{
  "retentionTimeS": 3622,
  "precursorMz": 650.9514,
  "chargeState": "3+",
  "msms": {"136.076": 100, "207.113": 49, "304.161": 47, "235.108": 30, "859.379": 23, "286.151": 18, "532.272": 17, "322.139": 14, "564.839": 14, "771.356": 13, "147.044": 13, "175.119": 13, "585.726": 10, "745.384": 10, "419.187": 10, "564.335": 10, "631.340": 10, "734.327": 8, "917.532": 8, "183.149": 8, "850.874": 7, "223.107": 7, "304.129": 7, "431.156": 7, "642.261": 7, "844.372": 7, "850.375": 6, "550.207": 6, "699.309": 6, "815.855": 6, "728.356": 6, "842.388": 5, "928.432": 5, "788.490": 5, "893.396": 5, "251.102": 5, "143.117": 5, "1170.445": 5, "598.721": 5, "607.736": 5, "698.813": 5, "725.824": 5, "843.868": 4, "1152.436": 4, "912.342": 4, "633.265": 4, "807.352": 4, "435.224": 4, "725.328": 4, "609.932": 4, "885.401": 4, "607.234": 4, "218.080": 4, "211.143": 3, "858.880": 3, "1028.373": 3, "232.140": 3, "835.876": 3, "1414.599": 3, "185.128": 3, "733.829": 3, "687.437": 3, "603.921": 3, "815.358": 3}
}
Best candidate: YASYALIAADNNVLDER with an iron(III) ion in place of three protons (+52.911 Da) (unlocalised)
Est. probability: 90%
Protein's organism: Synechocystis sp.
Peaks accounted for: {"136.076": "immonium Y", "175.119": "y1", "185.128": "int(AL)", "207.113": "a2", "223.107": "int(SY-CO)", "235.108": "b2", "251.102": "int(SY)", "286.151": "y2-H2O", "304.129": "b3-H2O", "304.161": "y2", "322.139": "b3", "419.187": "y3", "435.224": "int(SYAL)", "532.272": "y4", "631.340": "y5", "728.356": "y6-NH3", "733.829": "y13++", "745.384": "y6", "815.358": "y14++", "815.855": "y14++ M+1", "858.880": "y15++"}

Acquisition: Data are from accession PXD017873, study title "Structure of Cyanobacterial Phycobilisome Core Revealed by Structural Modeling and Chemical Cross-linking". The sample is from Synechocystis sp. PCC 6803 substr. GT-S. Experimental condition: treatment: BS3 chemical cross-linking. The enzyme used for digestion was trypsin. The peptides were measured on Q Exactive HF.